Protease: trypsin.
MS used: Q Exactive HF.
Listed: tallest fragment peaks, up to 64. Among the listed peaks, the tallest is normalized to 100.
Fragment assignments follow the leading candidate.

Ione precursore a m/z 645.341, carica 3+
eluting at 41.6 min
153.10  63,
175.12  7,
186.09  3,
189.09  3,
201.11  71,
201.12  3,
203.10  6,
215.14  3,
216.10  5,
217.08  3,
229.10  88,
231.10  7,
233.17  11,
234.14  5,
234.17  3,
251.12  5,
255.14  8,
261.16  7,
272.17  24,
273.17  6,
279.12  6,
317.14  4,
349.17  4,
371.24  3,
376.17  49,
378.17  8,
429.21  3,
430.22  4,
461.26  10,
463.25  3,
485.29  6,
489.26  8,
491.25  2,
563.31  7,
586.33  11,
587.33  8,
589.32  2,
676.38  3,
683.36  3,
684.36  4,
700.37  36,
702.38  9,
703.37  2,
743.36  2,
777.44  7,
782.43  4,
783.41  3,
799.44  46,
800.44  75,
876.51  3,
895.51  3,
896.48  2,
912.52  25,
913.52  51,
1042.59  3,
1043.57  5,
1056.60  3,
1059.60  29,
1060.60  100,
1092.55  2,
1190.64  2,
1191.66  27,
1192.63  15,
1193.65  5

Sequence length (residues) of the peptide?
It contains 18 residues.

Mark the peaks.
800.44: y15-H2O++, 1191.66: y11, 587.33: y11-H2O++, 777.44: y7, 563.31: y5, 234.14: y2, 430.22: b4, 349.17: y3, 317.14: b3, 876.51: y8, 676.38: y6, 189.09: b2, 743.36: b7

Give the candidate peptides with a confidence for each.
TSQIQGQVSEVTLTLDSK (0.99)
Further peaks fit a co-eluting peptide: PMFIVNTNVPR, 2+, precursor 644.35. Ions: 175.12: y1, 229.10: b2, 272.17: y2, 371.24: y3, 376.17: b3, 700.37: y6, 799.44: y7, 1059.60: y9